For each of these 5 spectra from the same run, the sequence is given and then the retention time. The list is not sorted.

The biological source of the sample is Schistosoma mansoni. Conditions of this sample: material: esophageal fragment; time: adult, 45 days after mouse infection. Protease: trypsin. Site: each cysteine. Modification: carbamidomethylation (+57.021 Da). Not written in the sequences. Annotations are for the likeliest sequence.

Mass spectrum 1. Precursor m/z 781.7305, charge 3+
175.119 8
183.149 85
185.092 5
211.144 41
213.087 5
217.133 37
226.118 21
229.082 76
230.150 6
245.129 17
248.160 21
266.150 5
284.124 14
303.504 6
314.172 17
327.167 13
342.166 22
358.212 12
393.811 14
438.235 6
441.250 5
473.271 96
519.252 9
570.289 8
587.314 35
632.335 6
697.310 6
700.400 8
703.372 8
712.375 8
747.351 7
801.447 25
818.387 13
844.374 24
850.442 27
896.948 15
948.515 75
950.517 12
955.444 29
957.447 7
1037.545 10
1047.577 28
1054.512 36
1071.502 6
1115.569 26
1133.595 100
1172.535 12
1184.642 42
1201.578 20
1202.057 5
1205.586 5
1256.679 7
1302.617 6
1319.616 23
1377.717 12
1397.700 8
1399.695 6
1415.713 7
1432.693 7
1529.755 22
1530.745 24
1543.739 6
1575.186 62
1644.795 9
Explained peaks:
- 248.160: y2 +TK
- 473.271: y4 +PQ
- 587.314: y5 +N
- 700.400: y6 +I
- 801.447: y7 +T
- 948.515: y8 +F
- 1047.577: y9 +V
- 1184.642: y10 +H
- 229.082: b2 +[Acetyl]-GE
- 342.166: b3 +L
- 230.150: y2-H2O
- 358.212: y3-H2O
- 570.289: y5-NH3
- 314.172: a3
- 327.167: internal PQT
- 747.351: internal PIFTCQ
Candidate sequences:
- [Acetyl]-GELPIFTCQAHVFTINPQTK 0.99
Recorded at 71.8 min

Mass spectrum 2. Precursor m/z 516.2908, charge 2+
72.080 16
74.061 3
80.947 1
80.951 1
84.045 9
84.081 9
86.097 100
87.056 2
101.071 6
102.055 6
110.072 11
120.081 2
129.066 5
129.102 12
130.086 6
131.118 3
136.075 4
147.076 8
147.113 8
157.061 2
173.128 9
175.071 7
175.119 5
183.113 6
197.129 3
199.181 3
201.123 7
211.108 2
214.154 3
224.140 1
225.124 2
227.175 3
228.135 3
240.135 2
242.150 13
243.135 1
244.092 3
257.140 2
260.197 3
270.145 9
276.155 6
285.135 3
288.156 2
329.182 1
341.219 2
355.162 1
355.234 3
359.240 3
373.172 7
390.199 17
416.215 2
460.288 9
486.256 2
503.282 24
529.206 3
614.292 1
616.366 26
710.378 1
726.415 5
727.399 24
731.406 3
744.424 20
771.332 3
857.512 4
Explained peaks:
- 147.113: y1 +K
- 276.155: y2 +E
- 390.199: y3 +N
- 503.282: y4 +L
- 616.366: y5 +I
- 744.424: y6 +Q
- 857.512: y7 +I
- 175.071: b2 +SS
- 288.156: b3 +I
- 416.215: b4 +Q
- 129.102: y1-H2O
- 130.086: y1-NH3
- 373.172: y3-NH3
- 486.256: y4-NH3
- 726.415: y6-H2O
- 727.399: y6-NH3
- 157.061: b2-H2O
- 270.145: b3-H2O
- 147.076: a2
- 173.128: internal SI-CO
- 183.113: internal SI-H2O
- 199.181: internal IL-CO
- 201.123: internal SI
- 214.154: internal IQ-CO
- 227.175: internal IL
- 228.135: internal LN
- 242.150: internal IQ
- 244.092: internal NE
- 329.182: internal SIQ
- 341.219: internal ILN
- 355.234: internal IQI
- 84.045: E-H2O immonium
- 84.081: K-NH3 immonium
- 86.097: L/I immonium
- 87.056: N immonium
- 101.071: Q immonium
- 102.055: E immonium
Candidate sequences:
- SSIQILNEK 0.99
Recorded at 36.9 min

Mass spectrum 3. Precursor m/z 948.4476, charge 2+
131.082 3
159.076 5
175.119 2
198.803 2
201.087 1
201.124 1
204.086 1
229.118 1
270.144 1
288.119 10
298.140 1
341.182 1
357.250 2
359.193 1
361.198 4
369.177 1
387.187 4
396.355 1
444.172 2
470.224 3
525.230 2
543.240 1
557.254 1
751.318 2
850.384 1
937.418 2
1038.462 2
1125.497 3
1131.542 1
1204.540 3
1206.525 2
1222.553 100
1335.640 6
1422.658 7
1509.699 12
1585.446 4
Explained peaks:
- 175.119: y1 +R
- 361.198: y2 +W
- 751.318: y5 +CTE
- 850.384: y6 +V
- 937.418: y7 +S
- 1038.462: y8 +T
- 1125.497: y9 +S
- 1222.553: y10 +P
- 1335.640: y11 +L
- 1422.658: y12 +S
- 1509.699: y13 +S
- 159.076: b2 +SA
- 288.119: b3 +E
- 387.187: b4 +V
- 1204.540: y10-H2O
- 369.177: b4-H2O
- 543.240: b6-H2O
- 131.082: a2
- 359.193: a4
- 201.087: internal AE
- 201.124: internal SL
- 229.118: internal EV
Candidate sequences:
- SAEVSSLPSTSVCTEWR 0.99
Recorded at 49.6 min

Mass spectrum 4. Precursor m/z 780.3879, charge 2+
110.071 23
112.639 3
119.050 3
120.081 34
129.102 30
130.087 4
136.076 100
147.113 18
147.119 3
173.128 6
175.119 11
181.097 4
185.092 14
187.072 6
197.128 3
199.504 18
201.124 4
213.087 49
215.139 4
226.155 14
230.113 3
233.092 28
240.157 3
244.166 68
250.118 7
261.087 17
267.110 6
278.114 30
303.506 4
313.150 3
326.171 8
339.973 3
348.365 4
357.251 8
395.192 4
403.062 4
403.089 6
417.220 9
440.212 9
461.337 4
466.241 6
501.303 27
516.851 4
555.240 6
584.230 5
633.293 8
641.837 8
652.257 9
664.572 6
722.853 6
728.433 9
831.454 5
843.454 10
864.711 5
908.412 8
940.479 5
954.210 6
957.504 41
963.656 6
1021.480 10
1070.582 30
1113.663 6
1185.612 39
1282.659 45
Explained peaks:
- 147.113: y1 +K
- 244.166: y2 +P
- 357.251: y3 +L
- 501.303: y5 +GS
- 728.433: y7 +NL
- 843.454: y8 +D
- 957.504: y9 +N
- 1070.582: y10 +I
- 1185.612: y11 +D
- 1282.659: y12 +P
- 641.837: y12^2+
- 278.114: b2 +YN
- 129.102: y1-H2O
- 130.087: y1-NH3
- 226.155: y2-H2O
- 940.479: y9-NH3
- 261.087: b2-NH3
- 250.118: a2
- 173.128: internal SL-CO
- 185.092: internal PD-CO
- 201.124: internal SL
- 213.087: internal PD
- 326.171: internal PDI
- 440.212: internal NPDI
- 555.240: internal PDIND
- 136.076: Y immonium
Candidate sequences:
- YNPDINDNLGSLPK 0.99
Recorded at 47.7 min

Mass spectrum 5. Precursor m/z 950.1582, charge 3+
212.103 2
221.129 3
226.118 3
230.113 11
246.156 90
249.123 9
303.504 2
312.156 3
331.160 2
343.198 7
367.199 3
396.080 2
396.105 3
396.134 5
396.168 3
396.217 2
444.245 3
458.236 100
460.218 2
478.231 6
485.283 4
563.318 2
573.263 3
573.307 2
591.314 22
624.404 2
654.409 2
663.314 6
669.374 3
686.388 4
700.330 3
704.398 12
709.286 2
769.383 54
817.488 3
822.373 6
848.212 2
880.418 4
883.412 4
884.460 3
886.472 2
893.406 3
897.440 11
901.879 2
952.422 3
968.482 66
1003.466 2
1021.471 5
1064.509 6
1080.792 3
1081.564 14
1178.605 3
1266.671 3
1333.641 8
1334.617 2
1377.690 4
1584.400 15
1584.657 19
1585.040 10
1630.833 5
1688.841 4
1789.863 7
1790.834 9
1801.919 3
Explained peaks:
- 246.156: y2 +AR
- 458.236: y4 +PD
- 573.263: y5 +D
- 769.383: y7 +PV
- 897.440: y8 +Q
- 968.482: y9 +A
- 1081.564: y10 +I
- 1789.863: y17
- 249.123: b2 +FT
- 478.231: b4 +TQ
- 591.314: b5 +L
- 704.398: b6 +I
- 817.488: b7 +I
- 1630.833: b15
- 884.460: b16^2+ +H
- 880.418: y8-NH3
- 460.218: b4-H2O
- 573.307: b5-H2O
- 686.388: b6-H2O
- 221.129: a2
- 563.318: a5
- 212.103: internal TQ-H2O
- 226.118: internal QP
- 230.113: internal TQ
- 312.156: internal PVD
- 331.160: internal TTQ
- 343.198: internal TQL
- 444.245: internal TTQL
Candidate sequences:
- FTTQLIINKPTSGDNHIAQPVDPDAR 0.99
Recorded at 45.4 min